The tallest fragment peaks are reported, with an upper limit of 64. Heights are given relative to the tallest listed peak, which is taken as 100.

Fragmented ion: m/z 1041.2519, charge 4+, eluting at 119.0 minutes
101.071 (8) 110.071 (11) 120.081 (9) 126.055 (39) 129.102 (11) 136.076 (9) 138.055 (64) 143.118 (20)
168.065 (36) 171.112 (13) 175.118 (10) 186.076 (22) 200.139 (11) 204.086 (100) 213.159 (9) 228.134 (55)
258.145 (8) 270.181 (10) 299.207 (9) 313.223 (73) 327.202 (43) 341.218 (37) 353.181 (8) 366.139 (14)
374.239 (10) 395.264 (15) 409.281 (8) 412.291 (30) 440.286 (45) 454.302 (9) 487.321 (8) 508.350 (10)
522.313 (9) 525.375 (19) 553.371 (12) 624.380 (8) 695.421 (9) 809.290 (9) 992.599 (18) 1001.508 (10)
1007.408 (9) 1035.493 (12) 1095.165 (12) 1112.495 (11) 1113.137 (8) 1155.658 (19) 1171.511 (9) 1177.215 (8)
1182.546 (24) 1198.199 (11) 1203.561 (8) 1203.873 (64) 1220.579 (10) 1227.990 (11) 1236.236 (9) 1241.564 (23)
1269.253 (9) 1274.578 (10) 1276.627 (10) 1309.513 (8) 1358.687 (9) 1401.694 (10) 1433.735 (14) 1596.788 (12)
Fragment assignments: [(374.239, "y3 +VQK"), (487.321, "y4 +L"), (624.380, "y5 +H"), (695.421, "y6 +A"), (992.599, "y9 +PSI"), (1155.658, "y10 +Y"), (1433.735, "y12 +YD"), (1596.788, "y13 +Y"), (1095.165, "y27 3+"), (1171.511, "y29 3+ +ND"), (1203.873, "y30 3+ +P"), (1241.564, "y31 3+ +L"), (1274.578, "y32 3+ +V"), (171.112, "b2 +LG"), (228.134, "b3 +G"), (341.218, "b4 +I"), (440.286, "b5 +V"), (553.371, "b6 +L"), (129.102, "y1-H2O"), (258.145, "y2-NH3"), (143.118, "a2"), (200.139, "a3"), (313.223, "a4"), (412.291, "a5"), (525.375, "a6"), (270.181, "internal GIV"), (327.202, "internal GGIV"), (101.071, "immonium Q"), (110.071, "immonium H"), (136.076, "immonium Y")]
Sequence: LGGIVLPNDGQC[+57.0215]HLENNVYTM[+15.9949]SHYYDYPSIAHLVQK (confidence 90%)
PTMs: carbamidomethylation on C12 and oxidation on M21
Chemical formula: C185H277N49O57S2
Theoretical neutral mass: 4160.9724 Da
Error: +1.5 ppm
Intensity explained: 53%
Cleavages seen: 15 of 35
Source protein: Integrin beta-1 (Itgb1, P09055)
Measured neutral mass: 4160.978 Da

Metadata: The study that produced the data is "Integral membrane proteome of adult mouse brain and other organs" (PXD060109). Taxon: Mus musculus. Conditions of this sample: genotype: wild type; material: bladder; extract: integral membrane fraction (carbonate-extracted); time: adult. Protein digestion was performed with trypsin.